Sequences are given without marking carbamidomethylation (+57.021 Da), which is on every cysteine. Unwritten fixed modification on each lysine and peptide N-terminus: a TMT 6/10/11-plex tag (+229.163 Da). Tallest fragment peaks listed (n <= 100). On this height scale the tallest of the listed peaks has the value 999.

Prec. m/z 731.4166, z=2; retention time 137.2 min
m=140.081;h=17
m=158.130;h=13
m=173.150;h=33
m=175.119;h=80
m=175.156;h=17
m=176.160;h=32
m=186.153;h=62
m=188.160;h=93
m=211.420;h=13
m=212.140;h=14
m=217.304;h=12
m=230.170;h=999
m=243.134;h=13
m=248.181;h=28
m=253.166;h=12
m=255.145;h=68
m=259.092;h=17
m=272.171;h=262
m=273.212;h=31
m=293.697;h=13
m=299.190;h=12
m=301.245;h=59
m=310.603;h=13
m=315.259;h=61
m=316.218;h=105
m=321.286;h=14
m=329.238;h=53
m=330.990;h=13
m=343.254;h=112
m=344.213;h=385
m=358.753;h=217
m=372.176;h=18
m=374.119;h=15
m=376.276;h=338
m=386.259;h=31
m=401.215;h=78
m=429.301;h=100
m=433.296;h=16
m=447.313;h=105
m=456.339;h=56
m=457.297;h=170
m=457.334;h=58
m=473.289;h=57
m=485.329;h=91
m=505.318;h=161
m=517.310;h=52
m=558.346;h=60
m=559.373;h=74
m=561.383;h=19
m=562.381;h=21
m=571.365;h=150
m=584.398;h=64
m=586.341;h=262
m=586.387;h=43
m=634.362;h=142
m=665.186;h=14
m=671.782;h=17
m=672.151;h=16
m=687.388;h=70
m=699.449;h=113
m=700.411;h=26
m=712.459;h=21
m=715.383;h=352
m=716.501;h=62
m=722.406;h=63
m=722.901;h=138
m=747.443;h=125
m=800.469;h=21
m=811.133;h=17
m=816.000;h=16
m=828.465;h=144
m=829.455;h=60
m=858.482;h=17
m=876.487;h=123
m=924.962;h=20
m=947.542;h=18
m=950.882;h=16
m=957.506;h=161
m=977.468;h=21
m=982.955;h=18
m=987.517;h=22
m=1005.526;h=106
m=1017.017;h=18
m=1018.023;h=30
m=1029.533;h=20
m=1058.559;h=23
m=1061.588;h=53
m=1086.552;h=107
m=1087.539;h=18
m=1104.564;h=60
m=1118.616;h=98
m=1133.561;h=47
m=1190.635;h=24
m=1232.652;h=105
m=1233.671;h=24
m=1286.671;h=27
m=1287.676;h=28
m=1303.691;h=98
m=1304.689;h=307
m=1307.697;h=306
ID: NLEELEEK [confident, 99%]
Mods: only the fixed ones; Mass error: +4.0 ppm; Explained intensity: 52%; Protein match: Ras GTPase-activating protein-binding protein 2 (G3BP2, Q9UN86); Position in protein: 217-224; Taxon: Homo sapiens; Neutral mass: 1460.819 Da; Stretches of unproven order: none
Annotated peaks: whole tag (230.170), a(1) (316.218), b(1) (344.213), internal LEE (372.176), y(1) (376.276), a(2) (429.301), b(2) (457.297), y(2) (505.318), a(3) (558.346), b(3) (586.341), y(3) (634.362), a(4) (687.388), b(4) (715.383), prec-H2O++ (722.406), prec-NH3++ (722.901), y(4) (747.443), a(5) (800.469), b(5) (828.465), y(5)-H2O (858.482), y(5) (876.487), b(6) (957.506), y(6)-H2O (987.517), y(6) (1005.526), a(7) (1058.559), b(7) (1086.552), y(7) (1118.616)
Apparently also in the isolation window: VGVVQFSDEPR, 2+, precursor 731.40. Ions: y(1) (175.119), y(2) (272.171), b(2) (386.259), y(3) (401.215), b(3) (485.329), b(4) (584.398), b(5) (712.459), y(8) (977.468), b(8) (1061.588), y(10) (1133.561), b(10) (1287.676)

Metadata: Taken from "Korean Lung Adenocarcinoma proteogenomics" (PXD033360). Source species: Homo sapiens. Peptides were produced with trypsin as the protease. These are HCD spectra acquired on Q Exactive.